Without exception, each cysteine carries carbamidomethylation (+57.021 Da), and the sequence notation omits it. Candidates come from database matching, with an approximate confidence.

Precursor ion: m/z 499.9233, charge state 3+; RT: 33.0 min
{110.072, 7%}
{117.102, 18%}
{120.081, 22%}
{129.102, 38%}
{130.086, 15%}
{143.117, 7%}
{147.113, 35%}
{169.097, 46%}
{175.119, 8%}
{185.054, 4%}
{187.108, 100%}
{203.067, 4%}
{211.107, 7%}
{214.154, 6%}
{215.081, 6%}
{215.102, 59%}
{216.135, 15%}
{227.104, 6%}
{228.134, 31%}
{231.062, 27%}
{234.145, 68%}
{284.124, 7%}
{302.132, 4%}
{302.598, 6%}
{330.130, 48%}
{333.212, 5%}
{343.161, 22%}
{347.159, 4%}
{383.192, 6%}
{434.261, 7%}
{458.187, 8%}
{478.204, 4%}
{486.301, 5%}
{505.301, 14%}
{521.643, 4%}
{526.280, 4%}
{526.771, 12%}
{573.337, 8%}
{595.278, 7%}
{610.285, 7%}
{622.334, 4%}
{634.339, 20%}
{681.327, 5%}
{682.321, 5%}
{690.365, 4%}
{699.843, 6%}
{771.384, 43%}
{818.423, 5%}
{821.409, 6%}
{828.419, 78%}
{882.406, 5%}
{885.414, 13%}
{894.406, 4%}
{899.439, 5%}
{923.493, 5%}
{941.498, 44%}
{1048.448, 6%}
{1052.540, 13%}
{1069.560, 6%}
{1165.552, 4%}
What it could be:
1. VDDVQLGHEATVSK (prob. 0.99)
Modifications: none
Chemical formula: C63H104N18O24
Calculated monoisotopic mass: 1496.7471 Da
Bonds covered: 12 of 13
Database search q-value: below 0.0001
Residues the ladder does not order: G7-H8
Fragment ions: {"imm(H)": 110.07, "y1-18": 129.10, "y1-17": 130.09, "y1": 147.11, "a2": 187.11, "int. DD-28": 203.07, "b2": 215.10, "y2-18": 216.14, "int. VQ": 228.13, "int. DD": 231.06, "y2": 234.15, "a3": 302.13, "b3": 330.13, "y3": 333.21, "int. DVQ": 343.16, "y4": 434.26, "int. DDVQ": 458.19, "y5": 505.30, "y10-18^2+": 526.28, "y10-17^2+": 526.77, "y6": 634.34, "y13^2+": 699.84, "y8": 828.42, "y9-18": 923.49, "y9": 941.50, "y10-17": 1052.54, "y10": 1069.56, "b11": 1165.55}

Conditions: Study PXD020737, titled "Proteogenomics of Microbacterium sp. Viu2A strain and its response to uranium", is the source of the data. Organism of origin: Microbacterium sp. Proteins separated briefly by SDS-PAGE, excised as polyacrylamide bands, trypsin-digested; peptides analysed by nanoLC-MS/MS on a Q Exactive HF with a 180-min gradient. Conditions of this sample: strain: Viu2A. Protein cleavage by trypsin. Acquisition was done on Q Exactive HF.